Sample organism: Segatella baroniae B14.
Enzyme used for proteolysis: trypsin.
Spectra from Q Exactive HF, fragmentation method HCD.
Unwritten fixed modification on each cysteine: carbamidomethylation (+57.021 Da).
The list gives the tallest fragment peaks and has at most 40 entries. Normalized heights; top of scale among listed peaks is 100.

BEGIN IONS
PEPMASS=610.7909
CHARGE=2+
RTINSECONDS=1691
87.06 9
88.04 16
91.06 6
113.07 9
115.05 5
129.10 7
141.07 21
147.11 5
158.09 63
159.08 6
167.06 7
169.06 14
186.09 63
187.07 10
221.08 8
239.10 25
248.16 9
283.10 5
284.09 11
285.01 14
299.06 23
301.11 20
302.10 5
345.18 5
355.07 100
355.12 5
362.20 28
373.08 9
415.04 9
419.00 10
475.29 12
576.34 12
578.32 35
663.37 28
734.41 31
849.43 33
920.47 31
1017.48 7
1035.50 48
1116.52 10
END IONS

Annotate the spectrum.
147.11 [y1] | 248.16 [y2] | 362.20 [y3] | 475.29 [y4] | 576.34 [y5] | 663.37 [y6] | 734.41 [y7] | 849.43 [y8] | 920.47 [y9] | 1035.50 [y10] | 186.09 [b2] | 301.11 [b3] | 129.10 [y1-H2O] | 345.18 [y3-NH3] | 1017.48 [y10-H2O] | 169.06 [b2-NH3] | 283.10 [b3-H2O] | 284.09 [b3-NH3] | 355.12 [b4-NH3] | 87.06 [a1] | 158.09 [a2] | 141.07 [internal AS-H2O] | 159.08 [internal AS] | 187.07 [internal AD] | 302.10 [internal DAD] | 88.04 [immonium D]

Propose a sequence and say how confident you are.
NADADASTINTK - 0.99

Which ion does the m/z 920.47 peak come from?
The peak at m/z 920.47 comes from y9, that is, the last 9 residues (ADASTINTK), charge 1+.

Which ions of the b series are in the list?
b2 and b3.

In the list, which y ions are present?
y1, y2, y3, y4, y5, y6, y7, y8, y9 and y10.